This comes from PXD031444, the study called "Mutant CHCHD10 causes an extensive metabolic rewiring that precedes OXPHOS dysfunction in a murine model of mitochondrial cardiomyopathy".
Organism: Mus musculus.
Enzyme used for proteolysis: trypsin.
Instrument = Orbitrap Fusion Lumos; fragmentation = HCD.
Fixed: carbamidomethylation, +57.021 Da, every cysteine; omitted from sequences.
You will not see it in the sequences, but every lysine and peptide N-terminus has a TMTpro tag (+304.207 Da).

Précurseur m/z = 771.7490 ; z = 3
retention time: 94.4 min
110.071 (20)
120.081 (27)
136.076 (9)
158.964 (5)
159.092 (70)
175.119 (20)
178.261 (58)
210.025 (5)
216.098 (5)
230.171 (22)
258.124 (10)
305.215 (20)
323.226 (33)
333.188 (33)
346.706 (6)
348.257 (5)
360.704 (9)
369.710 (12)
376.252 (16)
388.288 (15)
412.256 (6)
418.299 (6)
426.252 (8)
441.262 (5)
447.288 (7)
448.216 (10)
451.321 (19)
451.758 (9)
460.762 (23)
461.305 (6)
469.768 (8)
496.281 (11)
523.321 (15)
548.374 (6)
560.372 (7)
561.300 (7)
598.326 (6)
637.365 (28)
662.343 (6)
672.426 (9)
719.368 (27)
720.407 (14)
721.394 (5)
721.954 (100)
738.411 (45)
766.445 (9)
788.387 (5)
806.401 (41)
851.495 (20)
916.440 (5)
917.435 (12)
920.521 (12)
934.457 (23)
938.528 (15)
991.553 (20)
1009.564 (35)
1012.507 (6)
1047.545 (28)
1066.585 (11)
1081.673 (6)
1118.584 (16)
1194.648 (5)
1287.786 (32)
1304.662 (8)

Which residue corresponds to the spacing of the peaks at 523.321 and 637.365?
The match is asparagine (N): gap 114.044, residue mass 114.043.

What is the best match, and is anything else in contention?
AFNTISAWALQSGTLDASR (almost certain, 99%)

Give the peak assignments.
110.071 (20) [unknown]
120.081 (27) [F immonium]
136.076 (9) [unknown]
158.964 (5) [unknown]
159.092 (70) [W immonium]
175.119 (20) [y1]
178.261 (58) [unknown]
210.025 (5) [unknown]
216.098 (5) [y4-NH3²⁺]
230.171 (22) [unknown]
258.124 (10) [internal AW]
305.215 (20) [whole tag]
323.226 (33) [unknown]
333.188 (33) [y3]
346.706 (6) [unknown]
348.257 (5) [a1]
360.704 (9) [unknown]
369.710 (12) [unknown]
376.252 (16) [b1]
388.288 (15) [unknown]
412.256 (6) [unknown]
418.299 (6) [unknown]
426.252 (8) [unknown]
441.262 (5) [unknown]
447.288 (7) [unknown]
448.216 (10) [y4]
451.321 (19) [unknown]
451.758 (9) [unknown]
460.762 (23) [unknown]
461.305 (6) [unknown]
469.768 (8) [unknown]
496.281 (11) [unknown]
523.321 (15) [b2]
548.374 (6) [unknown]
560.372 (7) [unknown]
561.300 (7) [y5]
598.326 (6) [unknown]
637.365 (28) [b3]
662.343 (6) [y6]
672.426 (9) [unknown]
719.368 (27) [y7]
720.407 (14) [b4-H2O]
721.394 (5) [unknown]
721.954 (100) [unknown]
738.411 (45) [b4]
766.445 (9) [unknown]
788.387 (5) [y8-H2O]
806.401 (41) [y8]
851.495 (20) [b5]
916.440 (5) [unknown]
917.435 (12) [y9-NH3]
920.521 (12) [b6-H2O]
934.457 (23) [y9]
938.528 (15) [b6]
991.553 (20) [b7-H2O]
1009.564 (35) [b7]
1012.507 (6) [unknown]
1047.545 (28) [y10]
1066.585 (11) [unknown]
1081.673 (6) [unknown]
1118.584 (16) [y11]
1194.648 (5) [unknown]
1287.786 (32) [unknown]
1304.662 (8) [y12]

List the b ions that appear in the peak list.
b1, b2, b3, b4, b5, b6 and b7.

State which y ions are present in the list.
y1, y3, y4, y5, y6, y7, y8, y9, y10, y11 and y12.

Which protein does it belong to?
Metalloreductase STEAP4 (Steap4, Q923B6), residues 133 to 151.

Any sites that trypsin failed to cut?
There are none.